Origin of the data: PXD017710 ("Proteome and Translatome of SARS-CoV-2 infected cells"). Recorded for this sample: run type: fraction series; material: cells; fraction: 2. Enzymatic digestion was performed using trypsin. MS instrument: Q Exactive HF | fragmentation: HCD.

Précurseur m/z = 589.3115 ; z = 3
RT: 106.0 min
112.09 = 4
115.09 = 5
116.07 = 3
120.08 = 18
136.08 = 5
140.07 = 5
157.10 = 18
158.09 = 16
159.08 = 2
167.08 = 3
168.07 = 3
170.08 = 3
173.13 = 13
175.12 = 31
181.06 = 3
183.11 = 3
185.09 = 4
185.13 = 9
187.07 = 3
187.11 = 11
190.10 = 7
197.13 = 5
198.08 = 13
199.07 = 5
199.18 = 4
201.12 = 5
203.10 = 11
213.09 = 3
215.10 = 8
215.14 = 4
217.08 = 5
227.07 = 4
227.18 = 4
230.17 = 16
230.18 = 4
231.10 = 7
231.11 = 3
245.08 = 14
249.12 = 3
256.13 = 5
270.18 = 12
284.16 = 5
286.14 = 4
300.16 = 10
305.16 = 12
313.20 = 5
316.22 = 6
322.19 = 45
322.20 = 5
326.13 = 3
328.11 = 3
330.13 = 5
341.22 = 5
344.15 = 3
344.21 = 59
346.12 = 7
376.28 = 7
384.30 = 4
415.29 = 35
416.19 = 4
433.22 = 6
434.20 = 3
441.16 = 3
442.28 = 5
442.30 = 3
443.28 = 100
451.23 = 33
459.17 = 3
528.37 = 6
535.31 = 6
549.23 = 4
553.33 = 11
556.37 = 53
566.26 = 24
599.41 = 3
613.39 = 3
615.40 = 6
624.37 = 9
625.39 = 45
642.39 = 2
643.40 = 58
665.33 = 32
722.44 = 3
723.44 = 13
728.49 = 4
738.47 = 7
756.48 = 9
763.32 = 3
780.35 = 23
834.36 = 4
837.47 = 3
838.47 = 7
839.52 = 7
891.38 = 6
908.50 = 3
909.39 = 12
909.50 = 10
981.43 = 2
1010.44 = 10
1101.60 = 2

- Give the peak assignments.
  443.28 is b2; 344.21 is b1; 643.40 is b4; 556.37 is b3; 625.39 is b4-H2O; 322.19 is y2; 415.29 is a2; 451.23 is y3; 665.33 is y5; 175.12 is y1; 566.26 is y4; 780.35 is y6; 120.08 is imm F; 230.17 is cleaved tag; 158.09 is y1-NH3; 245.08 is int(ED); 173.13 is int(IS-CO); 305.16 is y2-NH3; 909.39 is y7; 187.11 is int(DV-CO); 203.10 is int(TE-CO); 1010.44 is y8; 756.48 is b5; 215.10 is int(DV); 738.47 is b5-H2O; 346.12 is int(TED); 231.10 is int(TE); 839.52 is b6-H2O; 433.22 is y3-H2O; 528.37 is a3; 316.22 is a1; 615.40 is a4; 891.38 is y7-H2O; 217.08 is int(ED-CO); 197.13 is int(LT-H2O); 330.13 is int(DVD); 201.12 is int(IS); 215.14 is int(LT); 112.09 is imm R-NH3; 227.07 is int(ED-H2O); 728.49 is a5; 549.23 is y4-NH3; 763.32 is y6-NH3; 213.09 is int(TE-H2O); 344.15 is int(EDV); 326.13 is int(EDV-H2O); 328.11 is int(TED-H2O); 434.20 is y3-NH3; 183.11 is int(IS-H2O); 459.17 is int(EDVD); 1101.60 is b8

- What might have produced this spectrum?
  [TMT6plex]-NVISLTEDVDEFR
Match confidence: 0.99
Alternatives: nothing close

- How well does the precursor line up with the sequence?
  The calculated value is m/z 589.3105, and the resulting error is +1.7 ppm.

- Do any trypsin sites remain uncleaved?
  No missed sites.